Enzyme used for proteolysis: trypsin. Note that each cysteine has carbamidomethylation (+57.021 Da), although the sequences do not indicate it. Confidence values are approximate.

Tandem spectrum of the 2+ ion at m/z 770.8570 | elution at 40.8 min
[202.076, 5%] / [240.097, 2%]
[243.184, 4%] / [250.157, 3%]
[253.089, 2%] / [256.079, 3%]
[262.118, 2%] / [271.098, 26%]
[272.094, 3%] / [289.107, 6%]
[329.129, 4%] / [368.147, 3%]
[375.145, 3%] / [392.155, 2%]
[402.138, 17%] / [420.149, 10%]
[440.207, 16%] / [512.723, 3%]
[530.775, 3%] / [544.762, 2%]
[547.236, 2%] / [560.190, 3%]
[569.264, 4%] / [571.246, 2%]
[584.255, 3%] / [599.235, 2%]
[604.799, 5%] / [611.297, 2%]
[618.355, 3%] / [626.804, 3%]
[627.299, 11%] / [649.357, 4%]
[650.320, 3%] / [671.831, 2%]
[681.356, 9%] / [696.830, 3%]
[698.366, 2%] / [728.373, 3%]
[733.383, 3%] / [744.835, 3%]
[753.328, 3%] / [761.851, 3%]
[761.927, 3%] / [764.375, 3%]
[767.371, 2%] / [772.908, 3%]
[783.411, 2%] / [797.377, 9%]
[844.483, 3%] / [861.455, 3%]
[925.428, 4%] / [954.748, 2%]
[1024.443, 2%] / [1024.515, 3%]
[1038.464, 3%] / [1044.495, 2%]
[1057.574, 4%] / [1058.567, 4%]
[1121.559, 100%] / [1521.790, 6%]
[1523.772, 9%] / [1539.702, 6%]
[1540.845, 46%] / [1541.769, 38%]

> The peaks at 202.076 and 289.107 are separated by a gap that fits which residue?
The step is 87.031; serine (S) has residue mass 87.032 and matches it.

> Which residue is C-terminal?
K = lysine.

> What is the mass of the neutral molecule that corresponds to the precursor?
1539.699 Da, obtained as 2 × (m/z − 1.00728).

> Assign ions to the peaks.
y4 = 569.264, y6 +DI = 797.377, y7 +Q = 925.428, y8 +V = 1024.515, y9 +P = 1121.559, y10^2 +M = 626.804, b2 +NS = 202.076, b3 +S = 289.107, b4 +M = 420.149, y5-64 = 618.355, y6-64 = 733.383, b3-18 = 271.098, b4-18 = 402.138, b6-17 = 599.235, a4 = 392.155, precursor-18^2 = 761.851, internal-PVQD = 440.207

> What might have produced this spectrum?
{"NSSMPVQDIQM[+15.9949]FK": "99%"}

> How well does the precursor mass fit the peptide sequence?
theoretical_mz=770.8604; error=-4.3 ppm.

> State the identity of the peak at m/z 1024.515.
m/z: 1024.515 | Ion: y8 | Description: the last 8 residues (VQDIQMFK), charge 1+

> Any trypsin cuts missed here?
The peptide contains none.

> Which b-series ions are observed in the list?
b2, b3 and b4.